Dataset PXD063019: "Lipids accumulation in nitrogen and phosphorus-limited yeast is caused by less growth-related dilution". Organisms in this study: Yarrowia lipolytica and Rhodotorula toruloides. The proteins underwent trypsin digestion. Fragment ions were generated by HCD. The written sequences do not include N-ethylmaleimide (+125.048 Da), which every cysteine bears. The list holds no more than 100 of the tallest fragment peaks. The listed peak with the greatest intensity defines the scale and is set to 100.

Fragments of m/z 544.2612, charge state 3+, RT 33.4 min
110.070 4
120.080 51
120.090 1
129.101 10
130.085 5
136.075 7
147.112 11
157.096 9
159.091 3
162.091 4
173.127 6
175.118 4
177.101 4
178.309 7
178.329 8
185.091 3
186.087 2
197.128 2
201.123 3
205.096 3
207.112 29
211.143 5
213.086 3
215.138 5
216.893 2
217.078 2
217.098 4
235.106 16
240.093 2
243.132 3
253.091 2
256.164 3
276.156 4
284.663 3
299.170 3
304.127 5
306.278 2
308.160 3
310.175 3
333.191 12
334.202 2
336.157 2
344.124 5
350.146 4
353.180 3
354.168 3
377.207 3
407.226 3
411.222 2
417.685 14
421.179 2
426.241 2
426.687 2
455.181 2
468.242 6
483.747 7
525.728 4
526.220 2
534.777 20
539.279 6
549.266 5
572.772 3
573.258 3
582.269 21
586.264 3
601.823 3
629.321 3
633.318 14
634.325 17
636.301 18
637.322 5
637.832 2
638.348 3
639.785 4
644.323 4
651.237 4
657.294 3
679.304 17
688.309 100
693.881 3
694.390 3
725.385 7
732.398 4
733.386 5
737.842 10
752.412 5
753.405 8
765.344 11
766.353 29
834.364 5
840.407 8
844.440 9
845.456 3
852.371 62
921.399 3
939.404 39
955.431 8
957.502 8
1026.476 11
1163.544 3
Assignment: VGVPDHADDSVAGTYK - 0.99
Modifications: none
Elemental formula: C70H107N19O26
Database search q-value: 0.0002
Source protein: BY PROTMAP: gi|472587754|gb|EMS25250.1| plasma membrane protein [Rhodosporidium toruloides NP11] gi|647398814|emb|CDR43048.1| RHTO0S07e07294g1_1 [Rhodosporidium toruloides] (FGENESH: predicted gene_7.234, A0A0K3CGC3)
Residues: 46-61
Taxon: Rhodotorula toruloides
Precursor neutral mass: 1629.762 Da
Residues whose order the peaks leave open: none
Peaks accounted for: 110.070 imm H, 129.101 a_2, 130.085 y_1-NH3, 136.075 imm Y, 147.112 y_1, 157.096 b_2, 256.164 b_3, 310.175 y_2, 350.146 PDH internal, 411.222 y_3, 421.179 PDHA internal, 468.242 b_5, 539.279 y_5, 573.258 b_12-H2O++, 582.269 b_12++, 638.348 y_6, 639.785 y_12++, 651.237 PDHADD internal, 679.304 y_13-H2O++, 688.309 y_13++, 725.385 y_7, 737.842 y_14++, 766.353 y_15++, 840.407 y_8, 955.431 y_9, 1026.476 y_10, 1163.544 b_12